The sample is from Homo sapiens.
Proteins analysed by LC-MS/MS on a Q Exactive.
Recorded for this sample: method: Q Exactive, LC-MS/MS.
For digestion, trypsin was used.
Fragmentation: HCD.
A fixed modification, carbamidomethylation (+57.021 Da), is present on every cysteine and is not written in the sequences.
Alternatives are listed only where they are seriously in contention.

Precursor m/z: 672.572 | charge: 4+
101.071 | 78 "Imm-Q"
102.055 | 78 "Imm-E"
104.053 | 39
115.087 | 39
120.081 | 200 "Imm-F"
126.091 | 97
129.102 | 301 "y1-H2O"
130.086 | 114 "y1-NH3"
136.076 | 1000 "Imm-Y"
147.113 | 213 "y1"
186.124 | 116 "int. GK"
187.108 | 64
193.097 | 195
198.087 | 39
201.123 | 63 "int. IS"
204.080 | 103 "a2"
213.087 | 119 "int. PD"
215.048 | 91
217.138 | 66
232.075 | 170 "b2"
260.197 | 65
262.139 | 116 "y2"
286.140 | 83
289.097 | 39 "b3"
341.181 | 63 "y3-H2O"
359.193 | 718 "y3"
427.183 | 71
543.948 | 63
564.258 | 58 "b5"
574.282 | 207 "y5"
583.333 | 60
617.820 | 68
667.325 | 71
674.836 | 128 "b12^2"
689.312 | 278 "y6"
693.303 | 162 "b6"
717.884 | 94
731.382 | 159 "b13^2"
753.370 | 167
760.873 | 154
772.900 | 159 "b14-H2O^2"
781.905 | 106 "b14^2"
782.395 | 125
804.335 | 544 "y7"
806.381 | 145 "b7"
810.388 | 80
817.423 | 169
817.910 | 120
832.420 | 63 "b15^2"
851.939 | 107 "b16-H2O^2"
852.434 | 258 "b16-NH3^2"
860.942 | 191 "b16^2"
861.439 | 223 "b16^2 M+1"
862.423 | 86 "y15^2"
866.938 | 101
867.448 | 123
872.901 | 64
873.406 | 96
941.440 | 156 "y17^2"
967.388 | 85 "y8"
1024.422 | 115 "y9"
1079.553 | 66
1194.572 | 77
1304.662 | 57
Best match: ACGKFEISAIRDLTTGYDDSQPDK
Assignment confidence: 99%
Lower-ranked matches: nothing close
Elemental formula: C114H179N31O42S | Monoisotopic mass: 2686.2545 Da | From protein: Phosphopentomutase (PGM2, Q96G03) | Protein positions: 509-532